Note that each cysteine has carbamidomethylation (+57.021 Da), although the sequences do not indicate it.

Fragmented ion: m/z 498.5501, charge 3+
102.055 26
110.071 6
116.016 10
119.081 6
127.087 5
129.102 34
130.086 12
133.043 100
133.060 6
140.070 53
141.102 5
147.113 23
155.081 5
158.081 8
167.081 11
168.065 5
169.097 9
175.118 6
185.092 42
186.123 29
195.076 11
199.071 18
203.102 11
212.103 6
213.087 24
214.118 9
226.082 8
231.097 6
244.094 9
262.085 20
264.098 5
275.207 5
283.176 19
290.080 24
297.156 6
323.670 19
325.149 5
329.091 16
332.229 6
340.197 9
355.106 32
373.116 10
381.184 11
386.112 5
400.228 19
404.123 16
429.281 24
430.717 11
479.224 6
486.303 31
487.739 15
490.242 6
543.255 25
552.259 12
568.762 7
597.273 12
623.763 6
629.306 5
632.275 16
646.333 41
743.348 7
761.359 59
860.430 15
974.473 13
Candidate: ETCENVDCGPGKK (99%)
PTMs: only the fixed ones | Calculated mass: 1492.6286 Da | Precursor error: -0.1 ppm | Bond coverage: 11 of 12 | Source protein: Follistatin (FST, P19883)
Annotation: 102.06 [a1] | 127.09 [internal GP-CO] | 129.10 [y1-H2O] | 130.09 [y1-NH3] | 133.04 [Imm-C(cam)] | 147.11 [y1] | 155.08 [internal GP] | 186.12 [internal GK] | 203.10 [a2] | 212.10 [internal GPG] | 213.09 [b2-H2O] | 214.12 [internal NV] | 226.08 [internal EN-H2O] | 231.10 [b2] | 244.09 [internal EN] | 262.09 [internal TC] | 275.21 [y2] | 283.18 [internal PGK] | 290.08 [internal CE] | 323.67 [y6^2] | 332.23 [y3] | 340.20 [internal GPGK] | 373.12 [b3-H2O] | 381.18 [y7^2] | 386.11 [internal CEN-H2O] | 404.12 [internal CEN] | 429.28 [y4] | 430.72 [y8^2] | 479.22 [y9-NH3^2] | 486.30 [y5] | 487.74 [y9^2] | 543.26 [y10-H2O^2] | 552.26 [y10^2] | 623.76 [y11-NH3^2] | 629.31 [y6-NH3] | 632.28 [y11^2] | 646.33 [y6] | 743.35 [y7-H2O] | 761.36 [y7] | 860.43 [y8] | 974.47 [y9]

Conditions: The sample analysed here came from Homo sapiens. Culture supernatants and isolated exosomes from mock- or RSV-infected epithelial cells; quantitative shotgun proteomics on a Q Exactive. The peptides result from digestion with trypsin. Precursors were fragmented using HCD.